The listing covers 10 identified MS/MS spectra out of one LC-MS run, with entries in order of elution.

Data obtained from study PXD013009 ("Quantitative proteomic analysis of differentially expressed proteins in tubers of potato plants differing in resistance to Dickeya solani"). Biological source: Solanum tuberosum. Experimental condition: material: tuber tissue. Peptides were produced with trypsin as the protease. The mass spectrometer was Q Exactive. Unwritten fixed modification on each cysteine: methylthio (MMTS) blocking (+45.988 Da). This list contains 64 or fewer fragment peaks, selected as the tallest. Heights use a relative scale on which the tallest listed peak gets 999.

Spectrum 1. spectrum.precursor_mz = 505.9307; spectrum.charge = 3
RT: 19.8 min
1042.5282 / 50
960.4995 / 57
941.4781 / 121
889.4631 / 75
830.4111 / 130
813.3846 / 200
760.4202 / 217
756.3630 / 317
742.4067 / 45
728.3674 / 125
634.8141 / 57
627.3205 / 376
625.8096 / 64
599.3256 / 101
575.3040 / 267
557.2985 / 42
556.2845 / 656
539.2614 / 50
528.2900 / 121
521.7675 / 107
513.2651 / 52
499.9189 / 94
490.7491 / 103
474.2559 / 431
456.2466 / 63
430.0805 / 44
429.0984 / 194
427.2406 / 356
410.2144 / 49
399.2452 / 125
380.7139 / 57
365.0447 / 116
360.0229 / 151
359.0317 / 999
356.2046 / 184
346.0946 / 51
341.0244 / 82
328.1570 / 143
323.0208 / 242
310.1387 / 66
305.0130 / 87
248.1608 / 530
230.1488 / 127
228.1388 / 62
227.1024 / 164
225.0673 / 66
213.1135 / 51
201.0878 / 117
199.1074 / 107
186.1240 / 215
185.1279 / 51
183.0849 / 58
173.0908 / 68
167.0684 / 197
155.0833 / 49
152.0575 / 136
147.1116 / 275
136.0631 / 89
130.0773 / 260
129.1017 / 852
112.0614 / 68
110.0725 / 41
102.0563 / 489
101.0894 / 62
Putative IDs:
* RAQAEAEGKTPETK | confident
Explained intensity: 66%; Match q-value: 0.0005; Residues whose order the peaks leave open: R1-Q3, P11-E12
Fragment matches: y1 147.1116, y2 248.1608, y4 474.2559, y5 575.3040, y7 760.4202, y7(2+) 380.7139, y8 889.4631, y9 960.4995, b3 356.2046, b4 427.2406, b5 556.2845, b6 627.3205, b7 756.3630, b8 813.3846, b9 941.4781, b10 1042.5282, b10(2+) 521.7675, b12(2+) 634.8141, y1-H2O 129.1017, y2-H2O 230.1488, y4-H2O 456.2466, y5-H2O 557.2985, y7-H2O 742.4067, b4-NH3 410.2144, b5-NH3 539.2614, b12-H2O(2+) 625.8096, a4 399.2452, a5 528.2900, a6 599.3256, a7 728.3674, internal-AE-CO 173.0908, internal-GK 186.1240, internal-TP 199.1074, internal-AE 201.0878, internal-PE 227.1024, immonium E 102.0563

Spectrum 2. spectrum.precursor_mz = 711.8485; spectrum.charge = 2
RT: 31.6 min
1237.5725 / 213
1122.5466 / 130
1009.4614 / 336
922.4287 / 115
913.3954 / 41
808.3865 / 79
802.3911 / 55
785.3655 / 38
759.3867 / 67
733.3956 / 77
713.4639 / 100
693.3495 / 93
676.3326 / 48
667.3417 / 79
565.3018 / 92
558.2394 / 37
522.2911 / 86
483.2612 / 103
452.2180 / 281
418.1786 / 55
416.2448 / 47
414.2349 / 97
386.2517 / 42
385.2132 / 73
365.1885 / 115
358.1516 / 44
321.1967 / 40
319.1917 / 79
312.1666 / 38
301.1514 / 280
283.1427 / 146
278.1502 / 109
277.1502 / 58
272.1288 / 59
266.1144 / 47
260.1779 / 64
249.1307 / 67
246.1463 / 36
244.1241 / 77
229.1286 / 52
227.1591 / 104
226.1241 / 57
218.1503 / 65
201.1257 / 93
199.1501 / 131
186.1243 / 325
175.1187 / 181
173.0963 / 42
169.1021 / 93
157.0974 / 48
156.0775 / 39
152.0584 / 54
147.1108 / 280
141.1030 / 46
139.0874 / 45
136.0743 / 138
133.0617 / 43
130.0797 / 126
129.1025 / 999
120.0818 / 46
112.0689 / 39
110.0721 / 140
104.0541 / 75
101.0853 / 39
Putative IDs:
* GKDLSNDQISSMK | confident
Explained intensity: 55%; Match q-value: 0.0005; Residues whose order the peaks leave open: G1-K2, D7-Q8
Fragment matches: y1 147.1108, y2 278.1502, y3 365.1885, y4 452.2180, y5 565.3018, y7 808.3865, y8 922.4287, y9 1009.4614, y10 1122.5466, y11 1237.5725, b2 186.1243, b3 301.1514, b4 414.2349, y1-H2O 129.1025, y6-NH3 676.3326, b3-H2O 283.1427, b5-H2O 483.2612, immonium M 104.0541

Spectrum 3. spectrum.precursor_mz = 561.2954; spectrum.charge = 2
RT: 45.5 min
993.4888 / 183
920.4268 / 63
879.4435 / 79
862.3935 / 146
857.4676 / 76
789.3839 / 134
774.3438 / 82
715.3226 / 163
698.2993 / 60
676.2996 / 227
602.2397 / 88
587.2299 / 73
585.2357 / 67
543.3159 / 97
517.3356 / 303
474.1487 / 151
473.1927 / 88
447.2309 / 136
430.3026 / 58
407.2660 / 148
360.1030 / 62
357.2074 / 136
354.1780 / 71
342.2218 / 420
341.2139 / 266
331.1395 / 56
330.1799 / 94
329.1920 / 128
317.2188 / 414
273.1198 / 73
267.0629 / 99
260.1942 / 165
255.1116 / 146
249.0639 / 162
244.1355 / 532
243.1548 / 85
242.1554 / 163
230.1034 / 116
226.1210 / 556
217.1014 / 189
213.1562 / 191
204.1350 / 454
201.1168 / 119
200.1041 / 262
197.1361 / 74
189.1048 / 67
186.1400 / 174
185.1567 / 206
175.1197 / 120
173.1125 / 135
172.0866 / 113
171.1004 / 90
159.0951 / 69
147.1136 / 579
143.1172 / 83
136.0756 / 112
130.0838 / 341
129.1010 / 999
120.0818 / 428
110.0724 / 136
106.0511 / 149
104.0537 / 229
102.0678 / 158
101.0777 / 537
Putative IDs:
* KNDDEIFIK | confident
Explained intensity: 36%; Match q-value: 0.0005; Residues whose order the peaks leave open: none
Fragment matches: y1 147.1136, y2 260.1942, y3 407.2660, y7 879.4435, y8 993.4888, b4 473.1927, b5 602.2397, b6 715.3226, b7 862.3935, y1-H2O 129.1010, y1-NH3 130.0838, b2-NH3 226.1210, b6-NH3 698.2993, a3 330.1799, internal-DDE 360.1030, internal-NDDE 474.1487, immonium F 120.0818

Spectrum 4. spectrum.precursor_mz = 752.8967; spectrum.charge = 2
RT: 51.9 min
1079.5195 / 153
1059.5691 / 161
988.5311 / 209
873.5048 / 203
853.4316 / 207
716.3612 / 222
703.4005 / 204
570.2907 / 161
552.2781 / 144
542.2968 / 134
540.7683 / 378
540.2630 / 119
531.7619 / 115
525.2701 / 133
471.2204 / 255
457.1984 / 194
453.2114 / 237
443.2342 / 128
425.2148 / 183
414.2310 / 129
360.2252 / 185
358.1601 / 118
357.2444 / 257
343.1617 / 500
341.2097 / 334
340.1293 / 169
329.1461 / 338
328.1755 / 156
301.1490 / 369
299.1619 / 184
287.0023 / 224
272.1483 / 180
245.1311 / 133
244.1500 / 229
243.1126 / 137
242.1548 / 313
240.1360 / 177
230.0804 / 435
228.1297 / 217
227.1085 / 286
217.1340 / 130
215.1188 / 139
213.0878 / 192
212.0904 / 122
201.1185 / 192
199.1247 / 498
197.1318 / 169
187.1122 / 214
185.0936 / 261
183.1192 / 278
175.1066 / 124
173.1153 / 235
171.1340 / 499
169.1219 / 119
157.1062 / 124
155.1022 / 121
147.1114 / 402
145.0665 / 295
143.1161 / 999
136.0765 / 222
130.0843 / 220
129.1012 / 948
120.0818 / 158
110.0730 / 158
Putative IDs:
* ISSGTADGLTTGSPIK | fairly confident
Explained intensity: 15%; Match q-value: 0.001; Residues whose order the peaks leave open: I1-T5, G8-L9, T10-I15
Fragment matches: y1 147.1114, y7 703.4005, y9 873.5048, y10 988.5311, y11 1059.5691, y1-H2O 129.1012, y1-NH3 130.0843

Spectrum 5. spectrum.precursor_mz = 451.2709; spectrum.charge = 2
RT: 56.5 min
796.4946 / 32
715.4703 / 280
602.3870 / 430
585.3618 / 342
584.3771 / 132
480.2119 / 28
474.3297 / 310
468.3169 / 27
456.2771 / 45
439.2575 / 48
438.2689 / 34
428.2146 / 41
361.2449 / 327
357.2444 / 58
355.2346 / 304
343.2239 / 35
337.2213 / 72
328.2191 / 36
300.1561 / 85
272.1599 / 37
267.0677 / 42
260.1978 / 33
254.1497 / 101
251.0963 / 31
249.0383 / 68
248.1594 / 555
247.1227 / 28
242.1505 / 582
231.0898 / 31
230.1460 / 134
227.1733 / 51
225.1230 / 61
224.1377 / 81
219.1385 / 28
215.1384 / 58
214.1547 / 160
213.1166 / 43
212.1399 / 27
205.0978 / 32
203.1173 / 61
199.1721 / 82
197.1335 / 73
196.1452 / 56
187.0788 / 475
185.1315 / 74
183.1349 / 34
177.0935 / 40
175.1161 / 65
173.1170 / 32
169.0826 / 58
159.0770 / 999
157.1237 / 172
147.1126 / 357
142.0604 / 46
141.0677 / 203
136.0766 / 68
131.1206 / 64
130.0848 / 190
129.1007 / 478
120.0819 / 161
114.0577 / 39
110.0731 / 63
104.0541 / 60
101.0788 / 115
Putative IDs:
* DAIQIITK | confident
Explained intensity: 64%; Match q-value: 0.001; Residues whose order the peaks leave open: D1-A2
Fragment matches: y1 147.1126, y2 248.1594, y3 361.2449, y4 474.3297, y5 602.3870, y6 715.4703, b3 300.1561, b4 428.2146, y1-H2O 129.1007, y1-NH3 130.0848, y5-H2O 584.3771, y5-NH3 585.3618, a2 159.0770, a3 272.1599, internal-IQ-CO 214.1547, internal-IT 215.1384, internal-II 227.1733, internal-IQ 242.1505, internal-IQI 355.2346, internal-IQII 468.3169

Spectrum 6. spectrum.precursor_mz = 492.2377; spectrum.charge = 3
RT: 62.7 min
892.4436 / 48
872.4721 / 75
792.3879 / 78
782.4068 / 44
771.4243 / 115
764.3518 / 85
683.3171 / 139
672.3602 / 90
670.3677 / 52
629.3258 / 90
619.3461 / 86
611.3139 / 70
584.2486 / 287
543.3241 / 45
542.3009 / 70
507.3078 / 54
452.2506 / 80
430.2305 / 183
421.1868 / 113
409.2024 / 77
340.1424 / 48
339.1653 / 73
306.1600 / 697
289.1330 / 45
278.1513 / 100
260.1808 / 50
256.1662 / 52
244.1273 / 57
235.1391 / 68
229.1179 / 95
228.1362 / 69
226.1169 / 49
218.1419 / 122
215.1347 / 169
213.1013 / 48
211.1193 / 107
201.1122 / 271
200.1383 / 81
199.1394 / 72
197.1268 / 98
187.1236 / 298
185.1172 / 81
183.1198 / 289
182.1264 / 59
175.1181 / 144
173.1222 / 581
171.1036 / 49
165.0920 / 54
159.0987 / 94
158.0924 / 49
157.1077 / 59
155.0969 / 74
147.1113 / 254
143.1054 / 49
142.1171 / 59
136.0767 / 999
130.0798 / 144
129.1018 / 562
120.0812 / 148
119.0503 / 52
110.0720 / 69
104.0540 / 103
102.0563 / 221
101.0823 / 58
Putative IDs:
* KNAVESYVYDMR | confident
Explained intensity: 36%; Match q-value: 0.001; Residues whose order the peaks leave open: K1-S6
Fragment matches: y1 175.1181, y2 306.1600, y3 421.1868, y4 584.2486, y5 683.3171, b6 629.3258, b7 792.3879, y1-H2O 157.1077, y1-NH3 158.0924, y2-NH3 289.1330, b2-NH3 226.1169, b6-H2O 611.3139, immonium E 102.0563, immonium M 104.0540, immonium Y 136.0767

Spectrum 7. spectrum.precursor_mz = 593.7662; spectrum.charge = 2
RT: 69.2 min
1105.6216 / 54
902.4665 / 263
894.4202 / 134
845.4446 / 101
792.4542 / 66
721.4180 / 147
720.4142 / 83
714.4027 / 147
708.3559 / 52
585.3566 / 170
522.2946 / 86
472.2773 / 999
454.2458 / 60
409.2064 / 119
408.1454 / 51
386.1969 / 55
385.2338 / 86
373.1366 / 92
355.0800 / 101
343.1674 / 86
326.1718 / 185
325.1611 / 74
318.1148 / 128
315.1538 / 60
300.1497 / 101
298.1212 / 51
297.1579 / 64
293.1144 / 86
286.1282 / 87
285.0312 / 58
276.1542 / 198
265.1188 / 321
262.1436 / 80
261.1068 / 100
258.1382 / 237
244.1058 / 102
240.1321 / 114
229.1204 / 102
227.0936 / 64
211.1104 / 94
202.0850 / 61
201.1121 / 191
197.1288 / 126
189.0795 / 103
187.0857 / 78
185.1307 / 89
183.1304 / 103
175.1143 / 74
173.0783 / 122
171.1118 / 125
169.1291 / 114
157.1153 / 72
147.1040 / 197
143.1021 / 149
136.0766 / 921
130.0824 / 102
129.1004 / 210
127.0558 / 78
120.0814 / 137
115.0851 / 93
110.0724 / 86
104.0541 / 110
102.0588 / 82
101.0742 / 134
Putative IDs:
* YEDAADLFDK | confident
Explained intensity: 24%; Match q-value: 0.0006; Residues whose order the peaks leave open: Y1-E2, A5-D6, D9-K10
Fragment matches: y2 262.1436, y3 409.2064, y4 522.2946, y6 708.3559, y8 894.4202, b2 293.1144, b3 408.1454, a2 265.1188, internal-DAAD 373.1366, immonium F 120.0814, immonium Y 136.0766

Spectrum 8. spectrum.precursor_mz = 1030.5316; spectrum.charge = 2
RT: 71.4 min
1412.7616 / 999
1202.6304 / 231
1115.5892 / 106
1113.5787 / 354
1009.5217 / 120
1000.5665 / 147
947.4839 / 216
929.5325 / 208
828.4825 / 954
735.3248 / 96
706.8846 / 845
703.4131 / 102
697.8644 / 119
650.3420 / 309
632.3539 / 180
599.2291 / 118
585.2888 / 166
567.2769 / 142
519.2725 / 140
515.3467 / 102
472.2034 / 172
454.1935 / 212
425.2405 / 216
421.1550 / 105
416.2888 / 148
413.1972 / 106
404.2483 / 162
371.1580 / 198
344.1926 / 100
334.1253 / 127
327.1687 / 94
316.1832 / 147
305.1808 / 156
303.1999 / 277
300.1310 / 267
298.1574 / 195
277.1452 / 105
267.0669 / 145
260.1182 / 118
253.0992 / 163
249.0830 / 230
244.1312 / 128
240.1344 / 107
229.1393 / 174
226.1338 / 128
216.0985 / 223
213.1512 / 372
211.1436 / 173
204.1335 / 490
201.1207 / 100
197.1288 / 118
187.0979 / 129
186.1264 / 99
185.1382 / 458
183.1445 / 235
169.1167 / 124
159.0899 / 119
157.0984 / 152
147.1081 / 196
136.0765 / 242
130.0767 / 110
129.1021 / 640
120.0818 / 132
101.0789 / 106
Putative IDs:
* LVSQKFEDPAEGEDVLVGK | fairly confident
Explained intensity: 19%; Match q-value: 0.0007; Residues whose order the peaks leave open: L1-F6, E7-D8, P9-A10, E11-D14, G18-K19
Fragment matches: y2 204.1335, y3 303.1999, y4 416.2888, y5 515.3467, y11 1113.5787, b6 703.4131, b8 947.4839, b10 1115.5892, y1-H2O 129.1021, immonium F 120.0818

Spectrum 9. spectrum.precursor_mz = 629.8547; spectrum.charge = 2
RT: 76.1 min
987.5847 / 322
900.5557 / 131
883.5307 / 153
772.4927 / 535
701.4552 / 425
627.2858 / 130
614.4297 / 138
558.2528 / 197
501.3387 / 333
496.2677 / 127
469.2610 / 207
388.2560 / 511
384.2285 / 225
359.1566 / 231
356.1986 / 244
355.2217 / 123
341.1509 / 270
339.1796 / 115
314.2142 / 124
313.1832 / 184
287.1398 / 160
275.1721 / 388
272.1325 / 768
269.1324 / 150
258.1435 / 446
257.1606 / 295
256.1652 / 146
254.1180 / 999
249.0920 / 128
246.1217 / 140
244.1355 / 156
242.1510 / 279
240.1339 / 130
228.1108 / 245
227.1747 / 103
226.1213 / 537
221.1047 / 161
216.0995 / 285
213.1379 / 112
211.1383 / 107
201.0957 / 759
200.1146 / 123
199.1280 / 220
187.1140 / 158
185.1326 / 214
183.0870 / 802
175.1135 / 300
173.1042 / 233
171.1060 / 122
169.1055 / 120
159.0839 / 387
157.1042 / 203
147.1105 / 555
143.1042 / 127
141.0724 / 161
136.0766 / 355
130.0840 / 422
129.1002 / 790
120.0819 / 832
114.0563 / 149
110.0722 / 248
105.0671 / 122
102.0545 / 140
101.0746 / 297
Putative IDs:
* [Acetyl]-ASASQASLLLQK | confident
Explained intensity: 30%; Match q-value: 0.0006; From protein: UBC core domain-containing protein (KY290_025710, A0ABQ7UXF3); Residues whose order the peaks leave open: S2-A3
Fragment matches: y1 147.1105, y2 275.1721, y3 388.2560, y4 501.3387, y5 614.4297, y6 701.4552, y7 772.4927, y8 900.5557, y9 987.5847, b1 114.0563, b4 359.1566, b6 558.2528, y1-NH3 130.0840, y2-H2O 257.1606, y2-NH3 258.1435, y8-NH3 883.5307, b4-H2O 341.1509

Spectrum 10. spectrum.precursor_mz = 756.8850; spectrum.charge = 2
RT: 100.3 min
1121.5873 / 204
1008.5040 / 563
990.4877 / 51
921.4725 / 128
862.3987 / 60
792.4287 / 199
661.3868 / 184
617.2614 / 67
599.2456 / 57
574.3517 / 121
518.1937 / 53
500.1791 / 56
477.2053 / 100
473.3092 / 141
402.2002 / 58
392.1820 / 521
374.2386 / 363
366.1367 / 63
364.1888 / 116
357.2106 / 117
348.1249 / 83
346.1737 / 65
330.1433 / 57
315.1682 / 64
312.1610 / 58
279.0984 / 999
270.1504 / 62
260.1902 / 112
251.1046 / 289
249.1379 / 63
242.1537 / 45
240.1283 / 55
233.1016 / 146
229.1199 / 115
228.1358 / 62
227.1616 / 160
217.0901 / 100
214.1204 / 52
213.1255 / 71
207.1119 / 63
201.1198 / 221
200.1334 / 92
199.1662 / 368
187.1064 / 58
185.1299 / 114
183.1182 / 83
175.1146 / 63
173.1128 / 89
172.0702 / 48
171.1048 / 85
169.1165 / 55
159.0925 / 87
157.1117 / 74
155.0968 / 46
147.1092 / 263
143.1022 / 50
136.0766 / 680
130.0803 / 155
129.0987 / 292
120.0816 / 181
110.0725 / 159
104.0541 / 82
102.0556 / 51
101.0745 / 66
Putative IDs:
* YDIISEMSTVNIK | confident
Explained intensity: 56%; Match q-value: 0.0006; Residues whose order the peaks leave open: Y1-D2, N11-K13
Fragment matches: y3 374.2386, y4 473.3092, y5 574.3517, y6 661.3868, y7 792.4287, y8 921.4725, y9 1008.5040, y10 1121.5873, b2 279.0984, b3 392.1820, y3-NH3 357.2106, y9-H2O 990.4877, a2 251.1046, a3 364.1888, internal-VN 214.1204, internal-NI 228.1358, internal-DI 229.1199, internal-TVN 315.1682, internal-SEM 348.1249, internal-STVN 402.2002, immonium E 102.0556, immonium M 104.0541, immonium Y 136.0766